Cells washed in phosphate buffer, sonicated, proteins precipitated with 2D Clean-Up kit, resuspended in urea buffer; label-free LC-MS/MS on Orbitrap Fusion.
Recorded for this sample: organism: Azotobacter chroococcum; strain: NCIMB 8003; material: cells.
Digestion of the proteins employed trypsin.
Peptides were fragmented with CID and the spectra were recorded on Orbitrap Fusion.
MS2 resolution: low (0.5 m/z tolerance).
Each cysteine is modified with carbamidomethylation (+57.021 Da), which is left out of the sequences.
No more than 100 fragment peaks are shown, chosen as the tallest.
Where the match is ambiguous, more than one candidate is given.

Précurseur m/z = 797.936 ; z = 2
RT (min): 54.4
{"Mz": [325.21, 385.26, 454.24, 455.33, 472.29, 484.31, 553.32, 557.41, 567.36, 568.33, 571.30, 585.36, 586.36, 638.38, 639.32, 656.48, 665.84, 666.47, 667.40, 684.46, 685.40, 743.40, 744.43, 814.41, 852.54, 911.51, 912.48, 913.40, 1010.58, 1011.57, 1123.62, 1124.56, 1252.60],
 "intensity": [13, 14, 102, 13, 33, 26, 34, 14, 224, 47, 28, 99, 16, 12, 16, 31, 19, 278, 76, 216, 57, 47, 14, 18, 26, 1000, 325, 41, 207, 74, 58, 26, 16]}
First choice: SIAAEIVPAPAAAEER
ID confidence: strong
Alternative assignments: none in contention
Mods: none
Elemental formula: C69H115N19O24
Explained intensity: 90%
Backbone bonds with an ion: 4 of 15
Precursor neutral mass: 1593.857 Da
Residues whose order the peaks leave open: S1-E5, P8-A9, P10-R16
Peaks accounted for:
b4-H2O	325.21
b5-H2O	454.24
b5-H2O iso1	455.33
b5	472.29
y11-H2O^2	553.32
b6-H2O	567.36
b6	585.36
b6 iso1	586.36
a7	656.48
b7-H2O	666.47
b7	684.46
b7 iso1	685.40
y7	743.40
y7 iso1	744.43
b9	852.54
y9	911.51
y9 iso1	912.48
y10	1010.58
y10 iso1	1011.57
y11	1123.62
y11 iso1	1124.56